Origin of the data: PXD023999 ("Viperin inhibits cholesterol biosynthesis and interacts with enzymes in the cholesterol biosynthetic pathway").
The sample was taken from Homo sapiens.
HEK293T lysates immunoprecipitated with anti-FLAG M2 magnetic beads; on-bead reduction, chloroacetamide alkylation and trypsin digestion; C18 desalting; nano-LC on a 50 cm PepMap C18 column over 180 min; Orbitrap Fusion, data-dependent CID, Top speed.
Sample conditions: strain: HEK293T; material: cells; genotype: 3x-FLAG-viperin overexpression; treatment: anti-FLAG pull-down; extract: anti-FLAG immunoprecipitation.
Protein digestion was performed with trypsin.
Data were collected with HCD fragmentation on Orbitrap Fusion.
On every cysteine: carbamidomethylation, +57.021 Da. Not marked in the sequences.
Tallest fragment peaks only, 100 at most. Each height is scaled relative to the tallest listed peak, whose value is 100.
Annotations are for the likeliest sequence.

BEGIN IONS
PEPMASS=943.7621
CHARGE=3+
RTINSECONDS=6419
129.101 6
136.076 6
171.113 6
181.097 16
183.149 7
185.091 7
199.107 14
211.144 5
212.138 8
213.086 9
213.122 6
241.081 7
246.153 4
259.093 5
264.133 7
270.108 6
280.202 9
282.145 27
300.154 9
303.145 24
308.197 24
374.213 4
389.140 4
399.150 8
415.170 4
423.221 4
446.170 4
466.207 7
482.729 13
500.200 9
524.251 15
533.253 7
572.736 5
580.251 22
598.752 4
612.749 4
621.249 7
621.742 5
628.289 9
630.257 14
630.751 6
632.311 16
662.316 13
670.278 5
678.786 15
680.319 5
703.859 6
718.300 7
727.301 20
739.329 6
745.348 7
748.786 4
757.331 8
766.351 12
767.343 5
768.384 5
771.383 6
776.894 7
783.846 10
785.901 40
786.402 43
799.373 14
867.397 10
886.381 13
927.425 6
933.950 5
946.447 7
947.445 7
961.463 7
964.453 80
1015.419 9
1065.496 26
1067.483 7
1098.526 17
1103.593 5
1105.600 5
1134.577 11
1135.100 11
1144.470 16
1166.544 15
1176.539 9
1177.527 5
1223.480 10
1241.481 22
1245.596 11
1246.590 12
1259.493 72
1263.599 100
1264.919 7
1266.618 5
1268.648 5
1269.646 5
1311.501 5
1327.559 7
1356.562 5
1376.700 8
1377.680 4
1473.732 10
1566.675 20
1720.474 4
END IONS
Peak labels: imm Y at 136.076, int. PT-CO at 171.113, int. PT-H2O at 181.097, int. PL-CO at 183.149, int. PD-CO at 185.091, int. PT at 199.107, int. PL at 211.144, int. PD at 213.086, int. EE-H2O at 241.081, int. EE at 259.093, b3 at 270.108, int. PTT-H2O at 282.145, int. PTT at 300.154, y2 at 303.145, int. PPL at 308.197, b4 at 399.150, int. NYH at 415.170, int. DPPL at 423.221, y3 at 466.207, y8 2+ at 482.729, b5 at 500.200, y9-H2O 2+ at 524.251, y9 2+ at 533.253, b10 2+ at 572.736, y4 at 580.251, b11-H2O 2+ at 621.249, b11-NH3 2+ at 621.742, b6 at 628.289, b11 2+ at 630.257, y11 2+ at 632.311, int. PTSVNY at 662.316, b13-H2O 2+ at 718.300, b13 2+ at 727.301, b7-H2O at 739.329, b7 at 757.331, y6 at 766.351, y14-H2O 2+ at 776.894, b14 2+ at 783.846, y14 2+ at 785.901, y14 2+ isotope at 786.402, y7 at 867.397, b8 at 886.381, y8-H2O at 946.447, y8-H2O isotope at 947.445, y8 at 964.453, b9 at 1015.419, y9 at 1065.496, b20-NH3 2+ at 1067.483, b10 at 1144.470, y10 at 1166.544, b11-H2O at 1241.481, y11-H2O at 1245.596, y11-NH3 at 1246.590, b11 at 1259.493, y11 at 1263.599, b12 at 1356.562, y12 at 1376.700, y13 at 1473.732, b14 at 1566.675
Matches: {"GPDETKEEEEDPPLPTTPTSVNYHF": "almost certain"}
Calculated mass: 2828.2665 Da; Intensity explained: 78%; Bond coverage: 20 of 24; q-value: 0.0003; Species: Homo sapiens; Neutral mass: 2828.264 Da; Order not shown by the fragments: G1-D3, S20-V21, H24-F25